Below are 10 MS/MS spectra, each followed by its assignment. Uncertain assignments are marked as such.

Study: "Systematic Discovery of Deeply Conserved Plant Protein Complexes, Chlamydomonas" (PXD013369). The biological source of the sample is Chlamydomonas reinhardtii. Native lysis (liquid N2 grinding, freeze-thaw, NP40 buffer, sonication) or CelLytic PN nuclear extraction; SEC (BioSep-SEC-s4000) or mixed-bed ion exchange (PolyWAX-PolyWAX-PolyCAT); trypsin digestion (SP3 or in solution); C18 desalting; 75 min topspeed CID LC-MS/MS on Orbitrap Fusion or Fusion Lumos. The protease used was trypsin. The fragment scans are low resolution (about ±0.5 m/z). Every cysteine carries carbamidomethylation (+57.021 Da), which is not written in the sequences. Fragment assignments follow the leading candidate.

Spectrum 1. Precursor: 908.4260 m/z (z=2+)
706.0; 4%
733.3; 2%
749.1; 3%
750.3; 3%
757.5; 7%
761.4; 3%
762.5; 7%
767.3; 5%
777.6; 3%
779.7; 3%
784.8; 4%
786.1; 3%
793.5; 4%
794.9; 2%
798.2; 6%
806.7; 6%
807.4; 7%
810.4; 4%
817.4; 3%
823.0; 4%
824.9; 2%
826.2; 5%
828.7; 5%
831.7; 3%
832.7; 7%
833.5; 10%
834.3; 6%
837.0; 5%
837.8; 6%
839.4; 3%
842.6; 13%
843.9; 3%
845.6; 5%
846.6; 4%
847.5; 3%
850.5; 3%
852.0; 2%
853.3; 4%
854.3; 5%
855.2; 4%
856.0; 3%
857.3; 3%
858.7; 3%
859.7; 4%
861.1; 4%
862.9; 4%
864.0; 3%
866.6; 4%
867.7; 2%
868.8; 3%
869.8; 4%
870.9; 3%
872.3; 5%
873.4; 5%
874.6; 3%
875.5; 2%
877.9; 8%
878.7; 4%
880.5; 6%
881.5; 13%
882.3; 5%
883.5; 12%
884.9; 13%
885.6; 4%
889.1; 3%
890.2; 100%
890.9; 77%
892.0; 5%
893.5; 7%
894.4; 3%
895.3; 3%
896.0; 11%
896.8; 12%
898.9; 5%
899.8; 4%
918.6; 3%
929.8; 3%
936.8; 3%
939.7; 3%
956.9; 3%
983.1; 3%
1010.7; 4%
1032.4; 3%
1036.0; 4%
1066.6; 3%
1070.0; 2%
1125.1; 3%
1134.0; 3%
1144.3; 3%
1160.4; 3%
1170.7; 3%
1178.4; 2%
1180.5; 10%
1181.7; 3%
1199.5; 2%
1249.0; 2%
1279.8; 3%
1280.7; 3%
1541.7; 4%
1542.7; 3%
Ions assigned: no assignments
Plausible peptides: not identified

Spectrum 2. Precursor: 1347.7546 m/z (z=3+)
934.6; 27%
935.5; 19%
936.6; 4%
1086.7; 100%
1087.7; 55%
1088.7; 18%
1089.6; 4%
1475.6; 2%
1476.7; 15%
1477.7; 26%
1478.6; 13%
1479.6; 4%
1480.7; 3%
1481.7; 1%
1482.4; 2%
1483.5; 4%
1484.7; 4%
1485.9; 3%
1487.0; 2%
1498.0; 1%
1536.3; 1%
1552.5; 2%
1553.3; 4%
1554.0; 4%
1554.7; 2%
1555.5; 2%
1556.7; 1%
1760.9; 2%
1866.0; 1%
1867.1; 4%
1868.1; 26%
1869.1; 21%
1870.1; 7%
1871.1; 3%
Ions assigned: no assignments
Plausible peptides: no confident match

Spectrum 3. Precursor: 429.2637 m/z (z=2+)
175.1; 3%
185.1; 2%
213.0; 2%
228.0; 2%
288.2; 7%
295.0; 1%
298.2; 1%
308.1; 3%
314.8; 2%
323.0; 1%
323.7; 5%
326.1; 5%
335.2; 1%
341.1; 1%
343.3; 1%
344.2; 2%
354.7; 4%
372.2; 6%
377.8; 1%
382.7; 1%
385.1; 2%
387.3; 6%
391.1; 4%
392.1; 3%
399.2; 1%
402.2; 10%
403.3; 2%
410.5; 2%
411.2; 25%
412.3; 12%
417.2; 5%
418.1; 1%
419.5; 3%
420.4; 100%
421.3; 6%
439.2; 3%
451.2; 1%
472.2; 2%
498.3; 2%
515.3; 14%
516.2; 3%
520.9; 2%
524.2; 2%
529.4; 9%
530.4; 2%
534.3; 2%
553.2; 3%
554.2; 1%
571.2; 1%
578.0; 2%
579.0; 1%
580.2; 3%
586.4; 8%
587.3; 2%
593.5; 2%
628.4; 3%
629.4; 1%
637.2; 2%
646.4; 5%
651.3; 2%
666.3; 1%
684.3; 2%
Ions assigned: 175.1 -> y1 +R | 288.2 -> y2 +L | 402.2 -> y3 +N | 515.3 -> y4 +L | 628.4 -> y5 +I | 326.1 -> b3-NH3 | 439.2 -> b4-NH3 | 553.2 -> b5-NH3 | 420.4 -> precursor-H2O^2 | 403.3 -> y3 13C | 516.2 -> y4 13C | 554.2 -> b5-NH3 13C | 629.4 -> y5 13C
Plausible peptides:
#1 QTILNLR | 85%
Calculated mass: 856.5131 Da | Share of listed intensity explained: 49% | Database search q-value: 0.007

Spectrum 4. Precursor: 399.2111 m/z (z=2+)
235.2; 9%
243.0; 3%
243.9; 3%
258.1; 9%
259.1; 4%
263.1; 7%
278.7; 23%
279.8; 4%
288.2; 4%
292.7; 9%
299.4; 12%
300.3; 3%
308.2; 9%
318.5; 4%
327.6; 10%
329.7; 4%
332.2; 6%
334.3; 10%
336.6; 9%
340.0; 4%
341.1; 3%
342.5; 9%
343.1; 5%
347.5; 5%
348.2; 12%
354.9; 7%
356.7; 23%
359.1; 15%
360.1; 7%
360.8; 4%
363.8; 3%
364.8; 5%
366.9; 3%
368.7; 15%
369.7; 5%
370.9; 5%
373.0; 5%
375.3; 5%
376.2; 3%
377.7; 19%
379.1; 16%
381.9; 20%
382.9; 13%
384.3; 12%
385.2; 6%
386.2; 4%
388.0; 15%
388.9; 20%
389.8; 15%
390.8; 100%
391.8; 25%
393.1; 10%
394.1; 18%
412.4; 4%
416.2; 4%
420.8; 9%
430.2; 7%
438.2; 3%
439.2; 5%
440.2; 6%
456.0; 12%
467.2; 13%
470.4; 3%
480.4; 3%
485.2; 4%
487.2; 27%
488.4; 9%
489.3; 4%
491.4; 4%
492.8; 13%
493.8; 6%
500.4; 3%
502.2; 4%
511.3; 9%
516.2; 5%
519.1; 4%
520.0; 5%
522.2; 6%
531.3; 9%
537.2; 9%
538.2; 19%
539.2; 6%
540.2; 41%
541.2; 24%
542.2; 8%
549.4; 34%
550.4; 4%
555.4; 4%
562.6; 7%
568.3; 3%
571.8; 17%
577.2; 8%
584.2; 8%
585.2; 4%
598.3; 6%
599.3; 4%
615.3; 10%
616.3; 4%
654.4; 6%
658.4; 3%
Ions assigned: no assignments
Plausible peptides: none found

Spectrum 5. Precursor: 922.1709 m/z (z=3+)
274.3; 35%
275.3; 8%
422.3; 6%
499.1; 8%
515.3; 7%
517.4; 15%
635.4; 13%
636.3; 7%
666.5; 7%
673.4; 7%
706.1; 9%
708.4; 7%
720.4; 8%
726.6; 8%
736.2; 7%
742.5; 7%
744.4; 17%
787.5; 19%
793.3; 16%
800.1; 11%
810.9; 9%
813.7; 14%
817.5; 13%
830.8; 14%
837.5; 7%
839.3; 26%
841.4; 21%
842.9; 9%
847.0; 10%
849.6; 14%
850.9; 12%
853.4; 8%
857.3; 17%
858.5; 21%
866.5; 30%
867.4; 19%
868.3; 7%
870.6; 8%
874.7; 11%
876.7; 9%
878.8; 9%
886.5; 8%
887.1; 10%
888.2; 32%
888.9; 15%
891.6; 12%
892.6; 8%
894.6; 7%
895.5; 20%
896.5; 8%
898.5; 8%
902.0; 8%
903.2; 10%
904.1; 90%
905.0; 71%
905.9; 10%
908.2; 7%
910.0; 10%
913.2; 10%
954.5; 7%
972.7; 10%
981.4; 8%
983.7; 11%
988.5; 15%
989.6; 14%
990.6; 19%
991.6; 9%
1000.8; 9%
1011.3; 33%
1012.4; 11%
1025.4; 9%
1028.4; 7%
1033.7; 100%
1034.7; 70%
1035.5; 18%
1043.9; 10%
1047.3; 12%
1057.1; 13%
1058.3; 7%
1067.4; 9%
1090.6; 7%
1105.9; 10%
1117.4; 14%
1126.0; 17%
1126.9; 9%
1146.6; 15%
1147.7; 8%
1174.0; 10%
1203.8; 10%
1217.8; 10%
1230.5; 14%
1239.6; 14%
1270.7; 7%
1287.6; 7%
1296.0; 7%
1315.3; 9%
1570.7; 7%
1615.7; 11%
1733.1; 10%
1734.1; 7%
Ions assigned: 635.4 -> y5 | 849.6 -> y7 +TI | 1033.7 -> y9 +PS | 517.4 -> y9^2 | 666.5 -> y12^2 +ANL | 830.8 -> y15^2 +SLQ | 888.2 -> y16^2 +D | 1011.3 -> y18^2 +FV | 515.3 -> b5 | 673.4 -> b7 +AS | 744.4 -> b8 +A | 891.6 -> b9 +F | 990.6 -> b10 +V | 866.5 -> b17^2 | 1296.0 -> b25^2 | 708.4 -> b14-H2O^2 | 636.3 -> y5 13C | 892.6 -> b9 13C | 991.6 -> b10 13C | 1034.7 -> y9 13C
Plausible peptides:
#1 SINSLASAFVDSLQANLPSTIFTVLR | 90%
Calculated mass: 2763.4807 Da | Share of listed intensity explained: 29% | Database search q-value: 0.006

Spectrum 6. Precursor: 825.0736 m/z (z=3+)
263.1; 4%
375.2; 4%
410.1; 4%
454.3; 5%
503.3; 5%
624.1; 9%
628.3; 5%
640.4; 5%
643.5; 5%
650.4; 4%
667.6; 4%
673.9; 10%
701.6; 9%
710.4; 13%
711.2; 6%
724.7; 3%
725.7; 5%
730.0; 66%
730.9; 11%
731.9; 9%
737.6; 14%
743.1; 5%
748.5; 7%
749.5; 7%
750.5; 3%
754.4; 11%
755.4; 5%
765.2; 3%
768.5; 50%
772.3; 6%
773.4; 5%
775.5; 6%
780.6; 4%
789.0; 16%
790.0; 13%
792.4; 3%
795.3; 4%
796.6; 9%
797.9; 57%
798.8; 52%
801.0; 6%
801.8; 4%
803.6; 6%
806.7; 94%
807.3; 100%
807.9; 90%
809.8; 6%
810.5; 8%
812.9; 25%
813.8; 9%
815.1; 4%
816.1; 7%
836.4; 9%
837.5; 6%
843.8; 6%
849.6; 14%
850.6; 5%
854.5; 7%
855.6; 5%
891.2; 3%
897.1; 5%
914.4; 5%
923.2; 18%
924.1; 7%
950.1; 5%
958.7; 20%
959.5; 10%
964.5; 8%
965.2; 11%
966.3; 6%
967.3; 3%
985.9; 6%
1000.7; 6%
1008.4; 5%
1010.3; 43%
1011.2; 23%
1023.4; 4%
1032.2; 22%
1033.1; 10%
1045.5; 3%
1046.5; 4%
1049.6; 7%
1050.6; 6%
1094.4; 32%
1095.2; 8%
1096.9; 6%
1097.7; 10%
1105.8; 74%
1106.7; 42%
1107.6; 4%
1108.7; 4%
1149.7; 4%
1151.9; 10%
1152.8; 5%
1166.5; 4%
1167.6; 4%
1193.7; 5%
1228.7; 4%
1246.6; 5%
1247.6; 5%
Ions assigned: no assignments
Plausible peptides: unknown

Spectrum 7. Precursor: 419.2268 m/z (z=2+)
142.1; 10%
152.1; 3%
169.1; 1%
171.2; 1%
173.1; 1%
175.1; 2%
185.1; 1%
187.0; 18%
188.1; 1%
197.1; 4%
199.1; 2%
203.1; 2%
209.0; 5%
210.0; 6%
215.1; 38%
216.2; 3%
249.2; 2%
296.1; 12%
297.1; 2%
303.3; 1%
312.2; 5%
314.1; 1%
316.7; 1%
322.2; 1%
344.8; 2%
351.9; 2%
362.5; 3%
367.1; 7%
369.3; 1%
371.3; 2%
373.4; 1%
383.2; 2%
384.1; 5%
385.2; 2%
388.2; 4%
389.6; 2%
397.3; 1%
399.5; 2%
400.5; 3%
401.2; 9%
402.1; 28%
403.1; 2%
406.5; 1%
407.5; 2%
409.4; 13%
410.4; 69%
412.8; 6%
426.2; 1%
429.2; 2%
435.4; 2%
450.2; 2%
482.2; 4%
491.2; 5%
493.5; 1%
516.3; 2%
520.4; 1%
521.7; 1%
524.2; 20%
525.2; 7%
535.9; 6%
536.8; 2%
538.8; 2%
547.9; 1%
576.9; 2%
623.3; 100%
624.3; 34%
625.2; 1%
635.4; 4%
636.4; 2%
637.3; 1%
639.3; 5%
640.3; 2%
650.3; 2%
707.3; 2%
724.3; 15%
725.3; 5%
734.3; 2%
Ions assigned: 524.2 -> y4 | 623.3 -> y5 +V | 312.2 -> y5^2 | 724.3 -> y6 +T | 215.1 -> b2 +IT | 707.3 -> y6-NH3 | 197.1 -> b2-H2O | 296.1 -> b3-H2O | 187.0 -> a2 | 401.2 -> a4 | 410.4 -> precursor-H2O^2 | 525.2 -> y4 13C | 624.3 -> y5 13C | 725.3 -> y6 13C
Plausible peptides:
#1 ITVDSFR | 90%
Calculated mass: 836.4392 Da | Share of listed intensity explained: 64% | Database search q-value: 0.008

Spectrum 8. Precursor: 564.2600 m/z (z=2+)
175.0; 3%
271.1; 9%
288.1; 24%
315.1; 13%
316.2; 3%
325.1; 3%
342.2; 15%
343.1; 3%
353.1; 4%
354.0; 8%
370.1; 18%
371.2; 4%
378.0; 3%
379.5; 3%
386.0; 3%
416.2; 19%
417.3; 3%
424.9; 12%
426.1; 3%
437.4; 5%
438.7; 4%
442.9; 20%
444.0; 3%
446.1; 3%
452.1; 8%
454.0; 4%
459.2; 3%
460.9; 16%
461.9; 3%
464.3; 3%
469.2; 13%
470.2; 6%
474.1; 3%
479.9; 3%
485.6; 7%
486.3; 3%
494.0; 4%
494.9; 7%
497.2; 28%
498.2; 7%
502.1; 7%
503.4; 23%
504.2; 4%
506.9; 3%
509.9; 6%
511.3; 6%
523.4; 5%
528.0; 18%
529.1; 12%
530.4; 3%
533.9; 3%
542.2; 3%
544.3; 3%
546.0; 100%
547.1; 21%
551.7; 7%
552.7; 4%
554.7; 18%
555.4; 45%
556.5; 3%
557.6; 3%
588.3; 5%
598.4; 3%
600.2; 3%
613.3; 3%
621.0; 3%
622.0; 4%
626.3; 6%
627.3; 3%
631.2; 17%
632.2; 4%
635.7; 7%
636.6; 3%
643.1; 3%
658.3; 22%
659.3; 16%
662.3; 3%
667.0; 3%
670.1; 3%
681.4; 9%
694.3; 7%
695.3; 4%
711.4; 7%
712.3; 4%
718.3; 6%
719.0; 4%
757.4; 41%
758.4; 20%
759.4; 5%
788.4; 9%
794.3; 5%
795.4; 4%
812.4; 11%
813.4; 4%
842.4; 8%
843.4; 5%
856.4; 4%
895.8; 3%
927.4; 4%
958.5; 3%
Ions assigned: 175.0 -> y1 +R | 497.2 -> y5 | 626.3 -> y6 +E | 812.4 -> y7 +W | 927.4 -> y8 +D | 502.1 -> b4 | 631.2 -> b5 +E | 613.3 -> b5-H2O | 288.1 -> a3 | 555.4 -> precursor-H2O^2 | 498.2 -> y5 13C | 632.2 -> b5 13C | 813.4 -> y7 13C
Plausible peptides:
#1 AEDWEPPAGR | 75%

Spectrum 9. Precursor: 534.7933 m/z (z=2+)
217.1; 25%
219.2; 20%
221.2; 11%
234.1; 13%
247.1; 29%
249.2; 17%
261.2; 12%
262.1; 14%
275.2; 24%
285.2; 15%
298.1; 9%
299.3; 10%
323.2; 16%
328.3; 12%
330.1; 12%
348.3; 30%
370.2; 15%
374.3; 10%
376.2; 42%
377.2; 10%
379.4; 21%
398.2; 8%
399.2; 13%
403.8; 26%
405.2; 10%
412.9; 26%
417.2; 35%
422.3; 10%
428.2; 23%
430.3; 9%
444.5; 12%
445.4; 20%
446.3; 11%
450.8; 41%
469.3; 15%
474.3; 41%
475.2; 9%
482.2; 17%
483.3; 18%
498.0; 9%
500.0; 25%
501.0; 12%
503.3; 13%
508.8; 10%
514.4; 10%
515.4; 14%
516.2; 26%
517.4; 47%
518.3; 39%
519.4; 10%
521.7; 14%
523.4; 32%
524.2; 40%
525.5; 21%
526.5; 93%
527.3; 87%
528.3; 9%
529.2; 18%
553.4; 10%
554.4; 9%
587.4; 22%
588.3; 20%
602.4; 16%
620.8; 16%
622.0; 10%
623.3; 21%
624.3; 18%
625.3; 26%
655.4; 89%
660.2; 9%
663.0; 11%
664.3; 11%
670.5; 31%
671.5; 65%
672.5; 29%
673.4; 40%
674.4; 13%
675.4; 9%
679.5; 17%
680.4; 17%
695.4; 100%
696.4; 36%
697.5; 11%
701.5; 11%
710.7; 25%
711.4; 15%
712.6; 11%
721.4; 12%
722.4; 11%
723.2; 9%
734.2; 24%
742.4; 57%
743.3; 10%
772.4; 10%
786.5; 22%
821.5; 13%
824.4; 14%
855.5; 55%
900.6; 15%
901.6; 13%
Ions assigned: 374.3 -> y4 | 445.4 -> y5 +A | 516.2 -> y6 +A | 587.4 -> y7 +A | 900.6 -> y10 +EAL | 450.8 -> y10^2 | 298.1 -> b3 +APE | 482.2 -> b5 +AL | 553.4 -> b6 +A | 695.4 -> b8 +AA | 696.4 -> b8 13C
Plausible peptides:
#1 APEALAAAAAGR | 45%

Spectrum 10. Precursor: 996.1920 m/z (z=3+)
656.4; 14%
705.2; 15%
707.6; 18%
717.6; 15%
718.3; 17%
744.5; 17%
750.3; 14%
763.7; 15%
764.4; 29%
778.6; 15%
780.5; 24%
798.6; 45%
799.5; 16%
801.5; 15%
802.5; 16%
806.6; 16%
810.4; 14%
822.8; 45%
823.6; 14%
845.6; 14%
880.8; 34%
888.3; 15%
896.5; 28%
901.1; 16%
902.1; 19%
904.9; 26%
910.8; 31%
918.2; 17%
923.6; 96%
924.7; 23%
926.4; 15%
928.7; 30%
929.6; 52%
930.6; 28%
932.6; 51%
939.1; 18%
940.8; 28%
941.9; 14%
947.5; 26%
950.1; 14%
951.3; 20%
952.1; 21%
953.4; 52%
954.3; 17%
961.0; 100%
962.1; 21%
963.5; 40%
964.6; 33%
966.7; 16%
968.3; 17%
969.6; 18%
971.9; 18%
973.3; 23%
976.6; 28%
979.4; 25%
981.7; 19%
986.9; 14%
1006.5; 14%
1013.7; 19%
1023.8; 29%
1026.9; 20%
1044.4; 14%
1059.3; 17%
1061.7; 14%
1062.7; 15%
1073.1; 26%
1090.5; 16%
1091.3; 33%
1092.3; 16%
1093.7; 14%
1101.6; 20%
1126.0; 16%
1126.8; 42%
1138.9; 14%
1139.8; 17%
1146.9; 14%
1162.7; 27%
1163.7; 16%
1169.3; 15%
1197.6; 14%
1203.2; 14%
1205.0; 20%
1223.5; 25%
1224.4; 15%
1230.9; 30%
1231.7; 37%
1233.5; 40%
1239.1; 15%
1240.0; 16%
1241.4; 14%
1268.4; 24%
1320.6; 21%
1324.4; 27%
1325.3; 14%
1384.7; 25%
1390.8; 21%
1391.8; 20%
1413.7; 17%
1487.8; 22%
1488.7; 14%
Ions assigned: no assignments
Plausible peptides: no confident match